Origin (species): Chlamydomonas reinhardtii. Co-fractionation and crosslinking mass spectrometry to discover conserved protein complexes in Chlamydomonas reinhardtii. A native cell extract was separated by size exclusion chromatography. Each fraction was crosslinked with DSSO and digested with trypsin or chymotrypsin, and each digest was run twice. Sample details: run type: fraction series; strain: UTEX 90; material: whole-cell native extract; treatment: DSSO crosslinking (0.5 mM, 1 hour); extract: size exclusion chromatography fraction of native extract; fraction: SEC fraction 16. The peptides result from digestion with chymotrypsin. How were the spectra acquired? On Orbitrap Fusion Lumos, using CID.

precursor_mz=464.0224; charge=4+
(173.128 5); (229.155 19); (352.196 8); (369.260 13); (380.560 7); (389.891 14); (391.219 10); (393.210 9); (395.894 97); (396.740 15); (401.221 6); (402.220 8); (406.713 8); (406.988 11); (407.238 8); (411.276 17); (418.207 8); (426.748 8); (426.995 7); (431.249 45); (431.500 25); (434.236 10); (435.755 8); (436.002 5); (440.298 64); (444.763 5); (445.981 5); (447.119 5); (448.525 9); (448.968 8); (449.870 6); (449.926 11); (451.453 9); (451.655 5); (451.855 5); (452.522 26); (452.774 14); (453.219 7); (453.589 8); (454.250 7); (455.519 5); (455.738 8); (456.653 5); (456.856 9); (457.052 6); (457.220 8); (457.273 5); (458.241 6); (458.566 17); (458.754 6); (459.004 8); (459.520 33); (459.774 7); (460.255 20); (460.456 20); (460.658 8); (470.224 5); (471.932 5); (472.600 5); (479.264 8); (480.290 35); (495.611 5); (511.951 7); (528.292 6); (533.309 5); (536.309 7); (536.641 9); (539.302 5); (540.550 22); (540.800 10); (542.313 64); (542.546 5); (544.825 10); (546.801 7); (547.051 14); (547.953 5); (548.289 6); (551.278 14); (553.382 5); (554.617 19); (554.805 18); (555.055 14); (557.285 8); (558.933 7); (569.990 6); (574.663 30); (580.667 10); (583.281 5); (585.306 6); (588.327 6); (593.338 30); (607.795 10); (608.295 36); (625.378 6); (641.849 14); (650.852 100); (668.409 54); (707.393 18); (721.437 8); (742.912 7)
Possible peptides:
#1 RLVAIDSKKRRDGEPL, probability 0.90
Theoretical neutral mass: 1852.0643 Da
Precursor error: -2.0 ppm
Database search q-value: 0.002
From protein: 30S ribosomal protein S16, chloroplastic (CHLRE_12g494450v5, A8JDN8)
Position in protein: 53-68
Measured neutral mass: 1852.060 Da
Peak identities:
- y(2), 229.16
- b(3), 369.26
- y(10)+++, 395.89
- y(11)+++, 434.24
- b(4), 440.30
- precursor-H2O++++, 459.52
- precursor-H2O++++ isotope, 459.77
- y(12)+++, 471.93
- b(12)+++, 480.29
- y(13)+++, 495.61
- b(14)+++, 542.31
- b(5), 553.38
- b(15)+++, 574.66
- y(10)++, 593.34
- y(11)-H2O++, 641.85
- y(11)++, 650.85
- b(6), 668.41
- y(12)++, 707.39
- y(13)++, 742.91